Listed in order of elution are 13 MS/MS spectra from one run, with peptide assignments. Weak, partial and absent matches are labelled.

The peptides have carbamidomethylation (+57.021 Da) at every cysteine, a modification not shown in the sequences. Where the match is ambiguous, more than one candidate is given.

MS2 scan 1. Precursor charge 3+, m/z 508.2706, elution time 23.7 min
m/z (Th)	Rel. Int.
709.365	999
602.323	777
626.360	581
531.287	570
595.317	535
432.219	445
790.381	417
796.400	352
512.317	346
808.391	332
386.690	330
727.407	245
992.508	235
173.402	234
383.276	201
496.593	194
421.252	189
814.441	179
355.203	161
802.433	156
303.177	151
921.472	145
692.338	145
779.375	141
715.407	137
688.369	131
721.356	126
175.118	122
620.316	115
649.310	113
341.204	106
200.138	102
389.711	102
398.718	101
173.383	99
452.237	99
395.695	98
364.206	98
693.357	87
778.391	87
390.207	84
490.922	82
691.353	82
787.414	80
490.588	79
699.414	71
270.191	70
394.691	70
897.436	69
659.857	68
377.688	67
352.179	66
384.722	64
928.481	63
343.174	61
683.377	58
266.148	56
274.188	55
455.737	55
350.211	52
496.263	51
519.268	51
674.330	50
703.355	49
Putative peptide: RLLENTSNSSFVR
P(correct): 0.99
Runners-up: n/a
Mods: none | Theoretical neutral mass: 1521.7900 Da | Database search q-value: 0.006 | From protein: L-glutamate gamma-semialdehyde dehydrogenase (rocA2, A0A0D8FUP3) | Protein positions: 418-430
Explained peaks: y6 at 709.365; b5 at 626.360; y5 at 595.317; y7 at 796.400; b4 at 512.317; b6 at 727.407; b3 at 383.276; y3 at 421.252; b7 at 814.441; b6-H2O(2+) at 355.203; y6-NH3 at 692.338; y7-NH3 at 779.375; y1 at 175.118; b7-H2O(2+) at 398.718; b6(2+) at 364.206; y7-H2O at 778.391; y6-H2O at 691.353; a6 at 699.414; b2 at 270.191; y8 at 897.436; b8 at 928.481; y2 at 274.188; b8-H2O(2+) at 455.737

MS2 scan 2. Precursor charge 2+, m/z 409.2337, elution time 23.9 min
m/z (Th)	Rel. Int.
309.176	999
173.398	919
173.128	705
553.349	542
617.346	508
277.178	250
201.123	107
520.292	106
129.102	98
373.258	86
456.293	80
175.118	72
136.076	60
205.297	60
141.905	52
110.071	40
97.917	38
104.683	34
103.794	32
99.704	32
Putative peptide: SLPM[+15.9949]VVR
P(correct): 0.75
Runners-up: another sequence or form, probability 0.25
Explained peaks: y5(2+) at 309.176; a2 at 173.128; y5-CH4SO at 553.349; y5 at 617.346; y5-CH4SO(2+) at 277.178; b2 at 201.123; y4 at 520.292; y3 at 373.258; y4-CH4SO at 456.293; y1 at 175.118

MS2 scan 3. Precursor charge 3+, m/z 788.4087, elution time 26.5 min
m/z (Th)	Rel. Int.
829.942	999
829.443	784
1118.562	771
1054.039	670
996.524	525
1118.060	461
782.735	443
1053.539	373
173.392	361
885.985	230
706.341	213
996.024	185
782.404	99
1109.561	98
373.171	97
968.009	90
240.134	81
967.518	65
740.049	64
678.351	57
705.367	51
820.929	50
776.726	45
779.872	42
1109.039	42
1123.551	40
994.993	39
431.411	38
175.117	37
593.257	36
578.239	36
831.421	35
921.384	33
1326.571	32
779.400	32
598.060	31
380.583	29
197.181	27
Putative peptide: none found

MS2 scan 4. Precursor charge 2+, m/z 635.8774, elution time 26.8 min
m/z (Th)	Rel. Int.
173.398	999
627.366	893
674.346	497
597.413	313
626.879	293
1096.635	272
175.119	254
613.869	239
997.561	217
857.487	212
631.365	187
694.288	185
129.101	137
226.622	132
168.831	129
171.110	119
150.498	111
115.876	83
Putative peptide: RSSTLEPLLVR
P(correct): 0.75
Runners-up: another sequence or form, probability 0.25
Explained peaks: p-NH3(2+) at 627.366; b6 at 674.346; y5 at 597.413; b10 at 1096.635; y1 at 175.119; b9 at 997.561

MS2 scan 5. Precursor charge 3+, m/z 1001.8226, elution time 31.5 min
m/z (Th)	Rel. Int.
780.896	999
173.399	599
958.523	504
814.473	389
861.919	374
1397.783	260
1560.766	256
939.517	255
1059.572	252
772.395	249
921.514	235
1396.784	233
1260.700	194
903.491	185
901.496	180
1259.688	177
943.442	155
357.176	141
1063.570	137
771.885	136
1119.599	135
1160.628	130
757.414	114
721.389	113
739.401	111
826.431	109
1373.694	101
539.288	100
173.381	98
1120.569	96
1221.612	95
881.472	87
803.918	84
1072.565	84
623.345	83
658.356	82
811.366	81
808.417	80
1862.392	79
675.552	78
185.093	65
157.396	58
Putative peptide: unidentified

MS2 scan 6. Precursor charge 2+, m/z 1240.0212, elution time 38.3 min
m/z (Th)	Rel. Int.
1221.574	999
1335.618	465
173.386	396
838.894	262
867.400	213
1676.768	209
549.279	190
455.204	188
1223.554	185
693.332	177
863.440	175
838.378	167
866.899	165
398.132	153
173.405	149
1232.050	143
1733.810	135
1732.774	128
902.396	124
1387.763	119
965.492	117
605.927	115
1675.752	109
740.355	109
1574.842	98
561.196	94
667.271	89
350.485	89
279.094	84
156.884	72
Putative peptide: unassigned

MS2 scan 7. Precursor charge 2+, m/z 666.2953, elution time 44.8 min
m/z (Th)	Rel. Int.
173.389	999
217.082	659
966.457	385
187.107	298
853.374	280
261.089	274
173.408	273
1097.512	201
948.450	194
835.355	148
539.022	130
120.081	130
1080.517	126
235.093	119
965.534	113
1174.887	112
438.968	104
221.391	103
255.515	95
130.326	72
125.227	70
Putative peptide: unassigned

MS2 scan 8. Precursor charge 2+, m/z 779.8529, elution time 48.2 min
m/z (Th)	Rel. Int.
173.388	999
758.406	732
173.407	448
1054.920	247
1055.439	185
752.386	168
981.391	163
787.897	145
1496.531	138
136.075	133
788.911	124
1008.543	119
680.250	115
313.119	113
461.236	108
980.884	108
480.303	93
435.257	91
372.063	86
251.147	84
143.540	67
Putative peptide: unknown

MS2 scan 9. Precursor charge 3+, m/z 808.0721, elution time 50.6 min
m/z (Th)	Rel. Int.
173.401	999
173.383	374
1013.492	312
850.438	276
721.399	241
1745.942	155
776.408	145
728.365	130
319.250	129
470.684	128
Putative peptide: FAPSPLYTSFAQVYEGVM[+15.9949]ALSK
P(correct): 0.60
Runners-up: another sequence or form, probability 0.40
Explained peaks: y9 at 1013.492; y8 at 850.438; y7 at 721.399; b7 at 776.408

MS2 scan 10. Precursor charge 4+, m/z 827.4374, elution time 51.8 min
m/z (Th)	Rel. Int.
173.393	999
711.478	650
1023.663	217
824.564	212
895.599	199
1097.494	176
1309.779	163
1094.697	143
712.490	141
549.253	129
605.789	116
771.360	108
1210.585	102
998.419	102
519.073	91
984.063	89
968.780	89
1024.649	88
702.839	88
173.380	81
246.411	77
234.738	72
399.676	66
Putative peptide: AM[+15.9949]TTFSSQQVLMQAGVGMLSQAQALPQLILK
P(correct): 0.90
Runners-up: n/a
Mods: oxidation on M2 | Theoretical neutral mass: 3305.7186 Da | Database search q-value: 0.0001 | From protein: Flagellin (hag, A0A0D8FYD3) | Protein positions: 244-274
Explained peaks: y6 at 711.478; y9 at 1023.663; y7 at 824.564; y8 at 895.599; b10 at 1097.494; y12 at 1309.779; y10 at 1094.697; b11 at 1210.585; b9 at 998.419

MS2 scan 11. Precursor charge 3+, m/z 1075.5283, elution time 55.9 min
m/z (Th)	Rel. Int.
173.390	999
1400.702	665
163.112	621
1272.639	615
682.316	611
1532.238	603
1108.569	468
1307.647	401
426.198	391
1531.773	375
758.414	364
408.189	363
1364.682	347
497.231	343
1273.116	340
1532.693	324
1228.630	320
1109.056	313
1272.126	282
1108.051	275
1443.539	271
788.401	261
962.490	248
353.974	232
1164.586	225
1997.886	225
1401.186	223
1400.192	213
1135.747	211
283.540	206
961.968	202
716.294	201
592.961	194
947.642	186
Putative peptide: no peptide assigned

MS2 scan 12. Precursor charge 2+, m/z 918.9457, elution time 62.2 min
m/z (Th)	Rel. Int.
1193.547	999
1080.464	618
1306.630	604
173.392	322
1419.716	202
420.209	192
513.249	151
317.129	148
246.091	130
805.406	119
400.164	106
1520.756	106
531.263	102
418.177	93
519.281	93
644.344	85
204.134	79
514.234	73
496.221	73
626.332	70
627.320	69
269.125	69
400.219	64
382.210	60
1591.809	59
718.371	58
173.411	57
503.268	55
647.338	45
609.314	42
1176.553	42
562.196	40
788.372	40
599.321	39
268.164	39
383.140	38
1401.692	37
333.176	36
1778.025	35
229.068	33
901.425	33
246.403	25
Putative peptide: unknown

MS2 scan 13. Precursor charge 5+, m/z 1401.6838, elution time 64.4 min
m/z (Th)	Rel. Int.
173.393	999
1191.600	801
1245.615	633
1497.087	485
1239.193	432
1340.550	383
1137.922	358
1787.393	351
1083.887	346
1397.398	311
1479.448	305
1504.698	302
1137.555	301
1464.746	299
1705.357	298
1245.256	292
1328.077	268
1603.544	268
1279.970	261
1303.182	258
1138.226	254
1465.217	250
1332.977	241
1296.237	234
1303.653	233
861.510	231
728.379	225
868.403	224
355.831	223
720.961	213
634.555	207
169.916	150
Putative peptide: unidentified

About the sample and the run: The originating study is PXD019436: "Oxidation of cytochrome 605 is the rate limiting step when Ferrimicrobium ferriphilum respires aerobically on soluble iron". Origin (species): Ferrimicrobium acidiphilum DSM 19497. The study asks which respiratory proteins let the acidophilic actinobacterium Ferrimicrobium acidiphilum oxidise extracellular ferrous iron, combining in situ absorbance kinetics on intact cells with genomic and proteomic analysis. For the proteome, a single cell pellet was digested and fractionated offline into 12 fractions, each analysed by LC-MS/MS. Proteolysis: trypsin. How were the spectra acquired? On Orbitrap Fusion, using HCD.